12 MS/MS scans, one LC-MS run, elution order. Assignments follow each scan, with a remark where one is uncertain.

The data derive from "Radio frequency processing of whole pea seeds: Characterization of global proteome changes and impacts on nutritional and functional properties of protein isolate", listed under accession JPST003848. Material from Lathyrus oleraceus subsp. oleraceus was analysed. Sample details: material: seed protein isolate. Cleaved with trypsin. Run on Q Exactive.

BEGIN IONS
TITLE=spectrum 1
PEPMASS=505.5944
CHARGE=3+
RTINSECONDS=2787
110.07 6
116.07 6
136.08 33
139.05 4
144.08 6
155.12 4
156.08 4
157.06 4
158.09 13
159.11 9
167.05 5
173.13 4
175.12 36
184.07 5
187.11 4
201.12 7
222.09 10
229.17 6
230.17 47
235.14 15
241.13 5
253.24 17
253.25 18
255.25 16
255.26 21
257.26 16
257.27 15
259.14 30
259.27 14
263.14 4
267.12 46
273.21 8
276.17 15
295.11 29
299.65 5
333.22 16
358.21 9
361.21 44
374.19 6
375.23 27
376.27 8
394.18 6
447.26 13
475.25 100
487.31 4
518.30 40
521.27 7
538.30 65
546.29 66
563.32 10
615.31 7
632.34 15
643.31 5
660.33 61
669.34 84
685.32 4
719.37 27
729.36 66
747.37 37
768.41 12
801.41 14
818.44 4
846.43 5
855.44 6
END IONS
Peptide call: [+229.1629]-MNANSVMYVTR - very strong, 99%
Modifications: a TMT 6/10/11-plex tag on the N-terminus; Error: +2.0 ppm; Explained intensity: 80%; Bonds covered: 10 of 10; Peptide ends: one end was not made by the enzyme
Fragment annotation: 475.25 is b2; 669.34 is y5; 729.36 is b5-18; 546.29 is b3; 538.30 is y4; 660.33 is b4; 230.17 is tag ion; 267.12 is internal MY-28; 361.21 is b1; 518.30 is a3; 747.37 is b5; 175.12 is y1; 136.08 is Y immonium; 259.14 is y2-17; 295.11 is internal MY; 375.23 is y3; 719.37 is a5; 333.22 is a1; 276.17 is y2; 235.14 is internal YV-28; 632.34 is a4; 447.26 is a2; 158.09 is y1-17; 768.41 is y6; 358.21 is y3-17; 159.11 is internal SV-28; 521.27 is y4-17; 201.12 is internal VT; 394.18 is internal VMY; 855.44 is y7; 846.43 is b6; 643.31 is b4-17; 263.14 is internal YV; 173.13 is internal VT-28; 818.44 is a6; 187.11 is internal SV

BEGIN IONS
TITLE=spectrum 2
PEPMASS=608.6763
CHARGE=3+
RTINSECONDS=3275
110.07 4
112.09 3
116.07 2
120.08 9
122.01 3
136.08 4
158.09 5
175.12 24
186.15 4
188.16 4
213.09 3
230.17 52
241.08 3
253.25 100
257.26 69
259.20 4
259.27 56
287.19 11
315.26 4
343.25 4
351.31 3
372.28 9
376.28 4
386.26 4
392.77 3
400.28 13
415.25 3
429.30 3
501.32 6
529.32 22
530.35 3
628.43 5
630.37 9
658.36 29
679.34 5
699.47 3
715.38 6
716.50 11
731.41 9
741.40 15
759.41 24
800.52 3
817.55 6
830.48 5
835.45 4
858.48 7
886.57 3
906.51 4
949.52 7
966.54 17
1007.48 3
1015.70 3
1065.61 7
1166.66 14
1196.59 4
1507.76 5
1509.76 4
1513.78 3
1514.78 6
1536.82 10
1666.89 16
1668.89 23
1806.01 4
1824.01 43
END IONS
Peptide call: [+229.1629]-GLEETVC[+45.9877]TAK[+229.1629]LR - strong, 90%
Fragment annotation: 230.17 is tag ion; 1824.01 is prec; 658.36 is b4; 175.12 is y1; 759.41 is b5; 529.32 is b3; 966.54 is y6; 741.40 is b5-18; 1166.66 is y8; 400.28 is b2; 716.50 is y4; 287.19 is b1; 1536.82 is b10; 372.28 is a2; 731.41 is a5; 630.37 is a4; 858.48 is b6; 1065.61 is y7; 949.52 is y6-17; 817.55 is y5; 501.32 is a3; 679.34 is internal C[+45.9877]TAK[+229.1629]; 830.48 is a6; 628.43 is y3-17; 158.09 is y1-17; 259.20 is a1; 530.35 is internal TAK[+229.1629]; 1007.48 is b7; 699.47 is y4-17; 112.09 is R-17 immonium; 800.52 is y5-17

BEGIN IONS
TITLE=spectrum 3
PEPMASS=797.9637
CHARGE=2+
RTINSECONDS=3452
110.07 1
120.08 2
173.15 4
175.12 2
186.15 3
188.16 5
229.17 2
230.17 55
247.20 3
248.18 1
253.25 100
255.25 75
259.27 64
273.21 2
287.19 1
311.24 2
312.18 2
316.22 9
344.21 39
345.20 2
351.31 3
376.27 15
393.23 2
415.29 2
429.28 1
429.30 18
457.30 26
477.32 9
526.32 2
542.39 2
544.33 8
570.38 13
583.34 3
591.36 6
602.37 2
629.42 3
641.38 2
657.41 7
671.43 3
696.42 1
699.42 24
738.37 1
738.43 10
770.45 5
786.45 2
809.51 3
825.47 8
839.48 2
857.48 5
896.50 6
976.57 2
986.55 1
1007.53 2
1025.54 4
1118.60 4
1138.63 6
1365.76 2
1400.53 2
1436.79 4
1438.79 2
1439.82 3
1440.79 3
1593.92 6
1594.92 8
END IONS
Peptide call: [+229.1629]-NILEASFNTK[+229.1629] - moderate, 75%
Fragment annotation: 230.17 is tag ion; 344.21 is b1; 457.30 is b2; 699.42 is b4; 429.30 is a2; 376.27 is y1; 570.38 is b3; 738.43 is y4; 316.22 is a1; 477.32 is y2; 1594.92 is prec; 825.47 is y5; 591.36 is y3; 896.50 is y6; 1138.63 is y8; 770.45 is b5; 1118.60 is b8; 1025.54 is y7; 671.43 is a4; 839.48 is b6-18; 120.08 is F immonium; 542.39 is a3; 1007.53 is y7-18; 986.55 is b7-18

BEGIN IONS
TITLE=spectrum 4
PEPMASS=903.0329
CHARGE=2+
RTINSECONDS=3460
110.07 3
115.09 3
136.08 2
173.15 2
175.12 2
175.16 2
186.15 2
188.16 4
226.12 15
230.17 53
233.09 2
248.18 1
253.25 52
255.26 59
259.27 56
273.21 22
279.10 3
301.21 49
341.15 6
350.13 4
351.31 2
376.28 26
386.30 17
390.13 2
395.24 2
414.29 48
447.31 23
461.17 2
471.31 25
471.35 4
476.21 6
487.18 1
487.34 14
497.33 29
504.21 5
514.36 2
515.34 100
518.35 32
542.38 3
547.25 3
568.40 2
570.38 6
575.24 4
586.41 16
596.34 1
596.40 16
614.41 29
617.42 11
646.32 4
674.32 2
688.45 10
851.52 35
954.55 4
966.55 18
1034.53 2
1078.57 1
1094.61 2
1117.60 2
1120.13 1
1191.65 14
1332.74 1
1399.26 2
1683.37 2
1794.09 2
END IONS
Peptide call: [+229.1629]-ALTVPQN[+0.9840]YAVAAK[+229.1629] - very strong, 99%
Modifications: a TMT 6/10/11-plex tag on the N-terminus, deamidation on N7 and a TMT 6/10/11-plex tag on K13; Error: +0.7 ppm; Explained intensity: 70%; Bonds covered: 12 of 12
Fragment annotation: 515.34 is b3; 230.17 is tag ion; 301.21 is b1; 414.29 is b2; 851.52 is y6; 518.35 is y3; 497.33 is b3-18; 614.41 is b4; 376.28 is y1; 447.31 is y2; 273.21 is a1; 966.55 is y7; 386.30 is a2; 596.40 is b4-18; 586.41 is a4; 226.12 is internal PQ; 1191.65 is y9; 487.34 is a3; 617.42 is y4; 688.45 is y5; 341.15 is internal PQN[+0.9840]; 504.21 is internal PQN[+0.9840]Y; 350.13 is internal N[+0.9840]YA; 954.55 is b7; 575.24 is internal PQN[+0.9840]YA; 279.10 is internal N[+0.9840]Y; 136.08 is Y immonium; 674.32 is internal PQN[+0.9840]YAV; 1094.61 is y8; 1117.60 is b8

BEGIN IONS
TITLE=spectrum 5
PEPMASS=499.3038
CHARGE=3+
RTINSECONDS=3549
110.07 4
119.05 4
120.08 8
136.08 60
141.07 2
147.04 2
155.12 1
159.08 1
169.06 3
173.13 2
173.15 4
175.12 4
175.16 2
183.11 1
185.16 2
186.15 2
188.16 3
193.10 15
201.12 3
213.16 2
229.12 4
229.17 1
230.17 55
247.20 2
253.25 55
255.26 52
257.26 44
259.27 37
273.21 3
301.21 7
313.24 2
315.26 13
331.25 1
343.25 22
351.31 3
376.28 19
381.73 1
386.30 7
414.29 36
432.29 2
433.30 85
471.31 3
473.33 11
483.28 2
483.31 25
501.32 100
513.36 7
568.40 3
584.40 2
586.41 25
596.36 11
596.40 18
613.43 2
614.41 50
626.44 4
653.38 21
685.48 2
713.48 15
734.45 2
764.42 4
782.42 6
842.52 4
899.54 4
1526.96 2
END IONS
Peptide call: [+229.1629]-IASIVEGYGK[+229.1629] with an M+1 precursor - very strong, 99%
Modifications: a TMT 6/10/11-plex tag on the N-terminus and a TMT 6/10/11-plex tag on K10; Explained intensity: 68%; Bonds covered: 9 of 9
Fragment annotation: 501.32 is b3; 433.30 is y2; 136.08 is Y immonium; 230.17 is tag ion; 614.41 is b4; 414.29 is b2; 483.31 is b3-18; 586.41 is a4; 343.25 is b1; 653.38 is y4; 376.28 is y1; 596.40 is b4-18; 713.48 is b5; 315.26 is a1; 473.33 is a3; 596.36 is y3; 386.30 is a2; 782.42 is y5; 842.52 is b6; 899.54 is b7; 229.12 is internal VE; 764.42 is y5-18; 201.12 is internal SI; 173.13 is internal SI-28; 685.48 is a5; 213.16 is internal IV; 185.16 is internal IV-28; 141.07 is internal AS-18; 183.11 is internal SI-18; 159.08 is internal AS

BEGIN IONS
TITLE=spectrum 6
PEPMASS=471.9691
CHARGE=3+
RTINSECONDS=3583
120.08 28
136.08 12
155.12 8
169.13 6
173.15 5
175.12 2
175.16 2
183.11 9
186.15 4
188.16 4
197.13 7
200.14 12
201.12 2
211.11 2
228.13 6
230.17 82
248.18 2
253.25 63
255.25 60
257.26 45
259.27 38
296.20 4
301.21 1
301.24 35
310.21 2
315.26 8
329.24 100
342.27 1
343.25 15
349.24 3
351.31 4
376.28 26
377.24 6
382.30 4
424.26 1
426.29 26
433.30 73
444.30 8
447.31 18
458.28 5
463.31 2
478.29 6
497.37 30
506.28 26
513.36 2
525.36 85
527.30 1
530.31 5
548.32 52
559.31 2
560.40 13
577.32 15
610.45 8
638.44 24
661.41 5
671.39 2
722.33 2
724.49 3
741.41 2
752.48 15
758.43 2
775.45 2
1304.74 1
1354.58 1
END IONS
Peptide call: [+229.1629]-VPVINIDGK[+229.1629] with an M+1 precursor - very strong, 99%
Modifications: a TMT 6/10/11-plex tag on the N-terminus and a TMT 6/10/11-plex tag on K9; Explained intensity: 58%; Bonds covered: 8 of 8
Fragment annotation: 329.24 is b1; 525.36 is b3; 230.17 is tag ion; 433.30 is y2; 548.32 is y3; 301.24 is a1; 497.37 is a3; 376.28 is y1; 426.29 is b2; 638.44 is b4; 752.48 is b5; 200.14 is internal IN-28; 610.45 is a4; 197.13 is internal PV; 169.13 is internal PV-28; 228.13 is internal IN; 661.41 is y4; 530.31 is y3-18; 724.49 is a5; 775.45 is y5; 310.21 is internal PVI; 758.43 is y5-17; 424.26 is internal PVIN

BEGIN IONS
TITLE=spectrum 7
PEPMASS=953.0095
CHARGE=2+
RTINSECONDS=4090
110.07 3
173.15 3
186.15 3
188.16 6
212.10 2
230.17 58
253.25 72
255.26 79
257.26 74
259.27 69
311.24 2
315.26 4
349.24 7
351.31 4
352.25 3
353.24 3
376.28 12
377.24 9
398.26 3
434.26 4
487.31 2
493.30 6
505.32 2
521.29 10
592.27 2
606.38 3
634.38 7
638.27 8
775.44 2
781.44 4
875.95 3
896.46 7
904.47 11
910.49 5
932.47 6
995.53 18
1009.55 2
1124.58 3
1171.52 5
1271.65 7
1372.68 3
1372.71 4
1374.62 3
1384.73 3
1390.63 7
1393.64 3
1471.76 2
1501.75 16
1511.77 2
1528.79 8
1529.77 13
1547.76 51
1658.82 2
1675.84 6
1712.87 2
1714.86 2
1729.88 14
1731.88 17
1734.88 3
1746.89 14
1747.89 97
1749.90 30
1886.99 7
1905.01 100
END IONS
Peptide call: [+229.1629]-FGSLFEVGPSQEK[+229.1629] + a sodium ion in place of a proton (+21.982 Da) (site open) - weak, 40%
Fragment annotation: 1905.01 is prec; 230.17 is tag ion; 995.53 is y7; 376.28 is y1; 521.29 is b3; 377.24 is b1; 1528.79 is y12; 349.24 is a1; 634.38 is b4; 896.46 is y6; 1271.65 is y9; 493.30 is a3; 910.49 is b6; 781.44 is b5; 434.26 is b2; 1124.58 is y8; 606.38 is a4; 1384.73 is y10; 1009.55 is b7; 1511.77 is y12-17; 1471.76 is y11

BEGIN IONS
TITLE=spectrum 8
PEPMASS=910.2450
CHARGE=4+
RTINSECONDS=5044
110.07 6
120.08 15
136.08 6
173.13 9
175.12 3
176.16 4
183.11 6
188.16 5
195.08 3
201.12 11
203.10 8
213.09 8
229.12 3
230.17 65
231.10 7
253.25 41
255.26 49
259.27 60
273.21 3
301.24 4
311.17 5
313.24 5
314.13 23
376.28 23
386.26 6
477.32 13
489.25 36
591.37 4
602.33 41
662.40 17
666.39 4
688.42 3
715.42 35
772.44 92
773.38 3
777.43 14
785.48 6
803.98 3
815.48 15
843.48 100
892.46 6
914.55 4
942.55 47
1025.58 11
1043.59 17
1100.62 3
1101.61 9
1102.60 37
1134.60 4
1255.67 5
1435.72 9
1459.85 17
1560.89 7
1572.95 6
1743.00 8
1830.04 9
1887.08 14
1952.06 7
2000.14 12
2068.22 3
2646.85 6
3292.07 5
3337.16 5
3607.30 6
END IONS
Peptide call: [+229.1629]-GSDILGAVTETVSDIGSSM[+15.9949]IK[+229.1629]PIDN[+0.9840]ANTK[+229.1629] - very strong, 99%
Modifications: a TMT 6/10/11-plex tag on the N-terminus, oxidation on M19, a TMT 6/10/11-plex tag on K21, deamidation on N25 and a TMT 6/10/11-plex tag on K29; Error: +3.6 ppm; Explained intensity: 67%; Bonds covered: 16 of 28
Fragment annotation: 843.48 is b7; 772.44 is b6; 230.17 is tag ion; 942.55 is b8; 602.33 is b4; 1102.60 is y8; 489.25 is b3; 715.42 is b5; 376.28 is y1; 662.40 is y4; 1043.59 is b9; 1459.85 is y9; 815.48 is a7; 777.43 is y5; 477.32 is y2; 2000.14 is y15-64; 1025.58 is b9-18; 201.12 is internal VT; 173.13 is internal VT-28; 1830.04 is y13-64; 213.09 is internal TE-18; 1743.00 is y12-64; 203.10 is internal TE-28; 231.10 is internal TE; 892.46 is y6; 183.11 is internal VT-18; 1572.95 is y10; 1255.67 is b11-18; 914.55 is a8; 591.37 is y3; 229.12 is internal DI

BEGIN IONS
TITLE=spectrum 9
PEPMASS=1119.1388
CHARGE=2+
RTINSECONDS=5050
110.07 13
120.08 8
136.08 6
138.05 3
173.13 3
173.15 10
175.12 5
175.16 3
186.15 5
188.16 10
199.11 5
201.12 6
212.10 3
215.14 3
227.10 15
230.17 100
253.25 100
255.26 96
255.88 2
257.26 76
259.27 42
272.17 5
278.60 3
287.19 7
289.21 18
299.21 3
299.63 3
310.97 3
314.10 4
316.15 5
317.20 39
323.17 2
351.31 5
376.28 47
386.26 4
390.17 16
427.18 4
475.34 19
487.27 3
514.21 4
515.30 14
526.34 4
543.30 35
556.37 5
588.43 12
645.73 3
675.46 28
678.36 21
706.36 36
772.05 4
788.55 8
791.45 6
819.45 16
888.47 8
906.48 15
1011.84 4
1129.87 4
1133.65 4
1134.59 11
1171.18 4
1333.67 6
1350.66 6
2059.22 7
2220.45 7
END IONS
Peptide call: [+229.1629]-SPEYLSLN[+0.9840]ESVISLVK[+229.1629] - strong, 90%
Modifications: a TMT 6/10/11-plex tag on the N-terminus, deamidation on N8 and a TMT 6/10/11-plex tag on K16; Error: +1.0 ppm; Explained intensity: 48%; Bonds covered: 12 of 15
Fragment annotation: 230.17 is tag ion; 376.28 is y1; 317.20 is b1; 706.36 is b4; 543.30 is b3; 675.46 is y4; 678.36 is a4; 475.34 is y2; 289.21 is a1; 819.45 is b5; 390.17 is internal PEY; 906.48 is b6; 515.30 is a3; 588.43 is y3; 1134.59 is b8; 788.55 is y5; 888.47 is b6-18; 136.08 is Y immonium; 1350.66 is b10; 791.45 is a5; 316.15 is internal SLN[+0.9840]; 386.26 is a2

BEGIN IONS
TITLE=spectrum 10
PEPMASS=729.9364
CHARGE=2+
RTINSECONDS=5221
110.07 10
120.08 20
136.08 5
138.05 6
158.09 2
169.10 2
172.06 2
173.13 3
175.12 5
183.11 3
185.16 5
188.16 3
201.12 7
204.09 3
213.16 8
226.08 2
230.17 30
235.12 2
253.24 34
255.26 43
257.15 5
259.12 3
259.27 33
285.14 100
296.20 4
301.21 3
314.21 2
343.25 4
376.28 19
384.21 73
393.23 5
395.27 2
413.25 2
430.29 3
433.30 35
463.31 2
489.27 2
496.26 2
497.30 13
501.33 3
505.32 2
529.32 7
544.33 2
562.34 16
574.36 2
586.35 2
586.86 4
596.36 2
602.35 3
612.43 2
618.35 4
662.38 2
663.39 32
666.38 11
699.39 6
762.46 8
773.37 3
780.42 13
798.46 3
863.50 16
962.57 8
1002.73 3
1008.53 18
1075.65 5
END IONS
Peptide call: [+229.1629]-N[-17.0265]GLVTTERK[+229.1629] - moderate, 70%
Fragment annotation: 384.21 is b2; 230.17 is tag ion; 376.28 is y1; 863.50 is y5; 497.30 is b3; 762.46 is y4; 962.57 is y6; 1075.65 is y7; 296.20 is internal LVT-18; 798.46 is b6; 596.36 is b4; 314.21 is internal LVT

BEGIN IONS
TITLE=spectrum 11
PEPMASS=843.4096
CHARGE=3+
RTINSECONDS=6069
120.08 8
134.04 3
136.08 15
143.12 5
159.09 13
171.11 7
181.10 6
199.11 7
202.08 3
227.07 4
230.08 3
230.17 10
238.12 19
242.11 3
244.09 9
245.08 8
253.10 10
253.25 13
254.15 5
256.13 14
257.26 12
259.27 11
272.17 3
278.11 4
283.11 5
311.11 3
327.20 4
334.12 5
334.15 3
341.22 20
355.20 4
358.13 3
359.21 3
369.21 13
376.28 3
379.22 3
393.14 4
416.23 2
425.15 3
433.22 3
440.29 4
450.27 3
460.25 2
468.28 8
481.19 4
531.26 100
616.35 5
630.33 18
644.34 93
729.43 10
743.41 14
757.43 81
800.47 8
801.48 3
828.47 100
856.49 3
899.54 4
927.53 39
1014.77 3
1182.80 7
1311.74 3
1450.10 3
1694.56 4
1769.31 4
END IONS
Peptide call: [+229.1629]-EGDIIAVP[+15.9949]TGIVFWMYNDQD - weak, 45% / [+229.1629]-EGDIIAVPTGIVFWM[+15.9949]YNDQD - very weak, 30% / [+229.1629]-EGDIIAVPTGIVFW[+15.9949]MYNDQD - very weak, 15%
Fragment annotation for the leading candidate: 531.26 is b3; 828.47 is b6; 644.34 is b4; 757.43 is b5; 927.53 is b7; 136.08 is Y immonium; 159.09 is W immonium; 729.43 is a5; 230.17 is tag ion; 244.09 is y2-18; 245.08 is y2-17; 120.08 is F immonium; 800.47 is a6; 171.11 is internal AV; 143.12 is internal AV-28; 616.35 is a4; 393.14 is internal YND; 899.54 is a7; 481.19 is internal WMY; 278.11 is internal YN; 334.15 is internal FW; 230.08 is internal ND; 134.04 is y1; 359.21 is b1; 1311.74 is b11; 202.08 is internal ND-28; 433.22 is internal VFW; 358.13 is internal NDQ; 416.23 is b2

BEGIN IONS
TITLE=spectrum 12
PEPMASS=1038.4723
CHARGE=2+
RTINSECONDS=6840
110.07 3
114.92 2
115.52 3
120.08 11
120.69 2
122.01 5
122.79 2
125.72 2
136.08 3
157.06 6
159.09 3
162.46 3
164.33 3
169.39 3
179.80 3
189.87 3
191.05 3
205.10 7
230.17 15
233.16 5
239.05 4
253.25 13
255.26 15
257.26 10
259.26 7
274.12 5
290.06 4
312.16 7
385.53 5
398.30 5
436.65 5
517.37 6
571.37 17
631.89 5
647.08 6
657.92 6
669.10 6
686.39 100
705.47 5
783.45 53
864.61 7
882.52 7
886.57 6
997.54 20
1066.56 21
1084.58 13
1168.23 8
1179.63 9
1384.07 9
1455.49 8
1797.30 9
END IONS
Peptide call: [+229.1629]-LLDDPVDSIIFGC[+45.9877]SSC[+45.9877]A - strong, 85%
Fragment annotation: 686.39 is b4; 783.45 is b5; 1066.56 is b8-18; 997.54 is b7; 571.37 is b3; 230.17 is tag ion; 1084.58 is b8; 120.08 is F immonium; 312.16 is internal DPV; 882.52 is b6; 205.10 is internal FG; 239.05 is y2